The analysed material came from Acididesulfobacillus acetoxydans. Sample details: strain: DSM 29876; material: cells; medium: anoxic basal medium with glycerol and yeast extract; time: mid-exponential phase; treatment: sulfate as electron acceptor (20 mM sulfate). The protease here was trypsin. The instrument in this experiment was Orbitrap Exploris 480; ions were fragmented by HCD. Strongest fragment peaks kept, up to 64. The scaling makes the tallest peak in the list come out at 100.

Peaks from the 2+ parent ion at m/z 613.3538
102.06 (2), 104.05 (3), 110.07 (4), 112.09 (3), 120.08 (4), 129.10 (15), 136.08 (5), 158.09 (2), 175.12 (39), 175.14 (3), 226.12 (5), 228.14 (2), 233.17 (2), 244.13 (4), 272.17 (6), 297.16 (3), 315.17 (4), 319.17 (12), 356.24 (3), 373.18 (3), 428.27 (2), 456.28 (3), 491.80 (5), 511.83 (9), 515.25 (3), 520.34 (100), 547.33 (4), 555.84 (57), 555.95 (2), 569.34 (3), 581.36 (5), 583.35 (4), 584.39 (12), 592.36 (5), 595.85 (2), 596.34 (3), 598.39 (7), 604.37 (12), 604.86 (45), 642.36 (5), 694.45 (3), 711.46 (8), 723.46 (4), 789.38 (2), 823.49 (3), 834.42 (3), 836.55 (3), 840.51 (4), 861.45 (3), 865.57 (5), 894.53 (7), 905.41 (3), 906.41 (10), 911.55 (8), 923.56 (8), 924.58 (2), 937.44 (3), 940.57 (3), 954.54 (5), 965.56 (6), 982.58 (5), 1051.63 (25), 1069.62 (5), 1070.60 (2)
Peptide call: DKAAELGLRPR
Posterior probability: 90%
Chemical formula: C52H92N18O16
Monoisotopic mass: 1224.6939 Da
Error: -0.7 ppm
Intensity explained: 38%
Backbone bonds with an ion: 9 of 10
Source protein: Acetyl-CoA acetyltransferase (DEACI_1943, A0A8S0W7Y6)
Order taken from the database: G7-L8
Peaks accounted for: 102.06 = Imm-E; 112.09 = Imm-R-NH3; 158.09 = y1-NH3+; 175.12 = y1+; 226.12 = b2-H2O+; 244.13 = b2+; 272.17 = y2+; 297.16 = b3-H2O+; 315.17 = b3+; 356.24 = y6++; 428.27 = y3+; 456.28 = y8++; 491.80 = y9++; 515.25 = b5+; 547.33 = y10-NH3++; 555.84 = y10++; 581.36 = y5-NH3+; 598.39 = y5+; 694.45 = y6-NH3+; 711.46 = y6+; 823.49 = y7-NH3+; 840.51 = y7+; 894.53 = y8-NH3+; 911.55 = y8+; 954.54 = b9+; 965.56 = y9-NH3+; 982.58 = y9+
Likely also present: ADVSLRPALKR [z=2] - 373.18 = b4+; 584.39 = y5+; 642.36 = b6+; 1051.63 = b10+